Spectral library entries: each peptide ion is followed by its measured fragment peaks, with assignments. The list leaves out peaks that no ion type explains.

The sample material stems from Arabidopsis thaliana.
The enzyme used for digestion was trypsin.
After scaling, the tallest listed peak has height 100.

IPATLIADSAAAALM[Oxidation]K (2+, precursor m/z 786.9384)
(141.102 9)(internal PA-CO) (147.113 19)(y1) (169.098 27)(internal PA) (183.150 21)(a2) (185.129 9)(internal IA) (211.145 27)(b2) (252.135 26)(internal PAT-H2O) (270.145 32)(internal PAT) (282.182 13)(b3) (294.150 24)(y2)
(355.235 15)(a4) (365.217 33)(b4-H2O) (383.230 71)(b4) (407.234 15)(y3) (468.320 15)(a5) (485.312 10)(y5-CH4SO) (496.313 56)(b5) (567.353 8)(internal PATLIA) (609.397 19)(b6) (620.346 19)(y6)
(680.442 10)(b7) (691.381 11)(y7) (721.399 12)(y15-H2O++) (730.399 45)(y15++) (778.418 25)(y8) (829.439 13)(y9-CH4SO) (893.443 39)(y9) (900.485 48)(y10-CH4SO) (964.480 100)(y10) (1013.570 40)(y11-CH4SO)
(1077.556 93)(y11) (1291.700 14)(y13) (1298.735 14)(y14-CH4SO) (1362.730 14)(y14)
ID confidence: 99%

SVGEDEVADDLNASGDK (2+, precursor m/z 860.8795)
(147.112 4)(y1) (159.114 24)(a2) (187.070 7)(internal GE) (187.108 15)(b2) (244.129 7)(b3) (245.077 10)(internal ED) (302.099 7)(internal GED) (406.193 17)(y4) (431.138 6)(internal GEDE) (591.273 9)(y6)
(599.235 14)(b6-H2O) (704.366 12)(y7) (819.386 14)(y8) (934.408 28)(y9) (1005.446 100)(y10) (1104.505 39)(y11) (1233.545 10)(y12) (1348.590 23)(y13) (1534.656 23)(y15)
ID confidence: 99%

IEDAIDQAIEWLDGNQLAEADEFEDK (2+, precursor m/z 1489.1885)
(147.113 8)(y1) (262.140 16)(y2) (358.164 13)(b3) (429.199 37)(b4) (538.249 30)(y4) (782.308 19)(y6) (839.387 15)(b8-NH3) (853.368 46)(y7) (856.408 52)(b8) (969.488 18)(b9)
(982.400 30)(y8) (1053.420 50)(y9) (1465.649 74)(y13) (1580.672 75)(y14) (1693.744 64)(y15) (1879.853 100)(y16)
ID confidence: 99%

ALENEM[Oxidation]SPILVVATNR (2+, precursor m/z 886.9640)
(157.134 10)(a2) (175.120 9)(y1) (185.129 18)(b2) (226.081 8)(internal EN-H2O) (235.075 5)(internal M[Oxidation]S) (244.093 10)(internal EN) (289.162 6)(y2) (314.170 8)(b3) (390.211 18)(y3) (411.187 6)(b4-NH3)
(461.247 45)(y4) (540.234 10)(b5-NH3) (557.252 7)(b5) (560.316 63)(y5) (659.383 33)(y6) (704.293 12)(b6) (727.323 6)(b7-CH4SO) (772.465 33)(y7) (982.604 100)(y9) (1069.636 64)(y10)
(1152.675 17)(y11-CH4SO) (1216.674 25)(y11) (1345.710 11)(y12)
ID confidence: 99%